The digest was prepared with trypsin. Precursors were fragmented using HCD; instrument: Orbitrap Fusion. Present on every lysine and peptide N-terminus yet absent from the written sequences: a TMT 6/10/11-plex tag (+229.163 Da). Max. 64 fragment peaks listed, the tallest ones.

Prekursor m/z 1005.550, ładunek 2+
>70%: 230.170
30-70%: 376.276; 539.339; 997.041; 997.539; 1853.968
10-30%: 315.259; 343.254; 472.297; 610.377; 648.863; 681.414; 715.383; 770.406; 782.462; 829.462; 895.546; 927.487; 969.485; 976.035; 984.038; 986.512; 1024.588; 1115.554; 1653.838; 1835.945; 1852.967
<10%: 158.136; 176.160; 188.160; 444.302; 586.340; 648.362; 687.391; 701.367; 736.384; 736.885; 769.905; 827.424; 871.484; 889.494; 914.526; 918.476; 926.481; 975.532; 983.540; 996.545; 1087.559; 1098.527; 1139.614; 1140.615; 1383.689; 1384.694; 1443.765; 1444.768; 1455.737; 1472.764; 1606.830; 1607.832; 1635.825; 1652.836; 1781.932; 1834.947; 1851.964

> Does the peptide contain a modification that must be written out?
The answer is no.

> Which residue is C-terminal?
K = lysine.

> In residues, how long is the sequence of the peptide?
It has 13 residues.

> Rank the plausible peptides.
1) LENERDELTAAYK (prob. 0.99)

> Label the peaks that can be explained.
  230.170 cleaved tag
  315.259 a1
  343.254 b1
  376.276 y1
  444.302 a2
  472.297 b2
  539.339 y2
  586.340 b3
  610.377 y3
  648.362 y9++
  648.863 y9++ M+1
  681.414 y4
  687.391 a4
  715.383 b4
  736.384 b11++
  736.885 b11++ M+1
  769.905 y11++
  770.406 y11++ M+1
  782.462 y5
  871.484 b5
  895.546 y6
  969.485 b6-NH3
  986.512 b6
  996.545 parent-H2O++
  997.041 parent-NH3++
  997.539 parent-NH3++ M+1
  1024.588 y7
  1087.559 a7
  1098.527 b7-NH3
  1115.554 b7
  1139.614 y8
  1140.615 y8 M+1
  1383.689 b10-NH3
  1384.694 b10-NH3 M+1